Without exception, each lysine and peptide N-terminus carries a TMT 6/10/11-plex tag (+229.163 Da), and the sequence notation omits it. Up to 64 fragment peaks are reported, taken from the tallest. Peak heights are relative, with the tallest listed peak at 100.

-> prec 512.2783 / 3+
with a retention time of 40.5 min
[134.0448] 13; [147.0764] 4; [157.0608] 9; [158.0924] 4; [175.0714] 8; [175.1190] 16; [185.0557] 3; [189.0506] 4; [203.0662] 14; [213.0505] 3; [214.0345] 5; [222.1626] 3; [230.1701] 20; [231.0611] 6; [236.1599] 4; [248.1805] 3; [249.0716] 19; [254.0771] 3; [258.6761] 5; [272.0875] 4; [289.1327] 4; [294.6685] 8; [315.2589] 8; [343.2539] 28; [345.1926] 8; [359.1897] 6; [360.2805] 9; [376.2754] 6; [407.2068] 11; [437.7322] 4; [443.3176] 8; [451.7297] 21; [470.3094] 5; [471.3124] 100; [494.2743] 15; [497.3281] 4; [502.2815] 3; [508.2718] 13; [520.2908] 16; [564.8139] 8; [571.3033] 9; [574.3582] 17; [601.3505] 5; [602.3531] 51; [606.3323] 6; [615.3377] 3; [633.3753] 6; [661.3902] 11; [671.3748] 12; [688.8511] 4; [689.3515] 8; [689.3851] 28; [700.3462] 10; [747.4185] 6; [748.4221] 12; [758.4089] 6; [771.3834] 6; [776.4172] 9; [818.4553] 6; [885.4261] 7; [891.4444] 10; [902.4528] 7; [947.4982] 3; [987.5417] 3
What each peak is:
175.12	y1 +R
407.21	y3 +TM
520.29	y4 +L
633.38	y5 +I
747.42	y6 +N
818.46	y7 +A
947.50	y8 +E
294.67	b3++ +SRD
359.19	b4++ +E
902.45	b6 +AN
451.73	b6++
508.27	b7++ +I
564.81	b8++ +L
615.34	b9++ +T
158.09	y1-NH3
289.13	y2-NH3
502.28	y4-H2O
571.30	b3-NH3
700.35	b4-NH3
771.38	b5-NH3
885.43	b6-NH3
606.33	b9-H2O++
230.17	whole tag
Best match: SRDEANILTMR (very high, 99%)
Modified residues: only the fixed ones
Calculated mass: 1533.8136 Da
Error: -0.4 ppm
Explained intensity: 29%
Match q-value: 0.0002

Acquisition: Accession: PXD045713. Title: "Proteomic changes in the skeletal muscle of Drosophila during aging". This one is from Drosophila melanogaster. Proteolytic enzyme: trypsin. Instrument and fragmentation method: Orbitrap Fusion, HCD.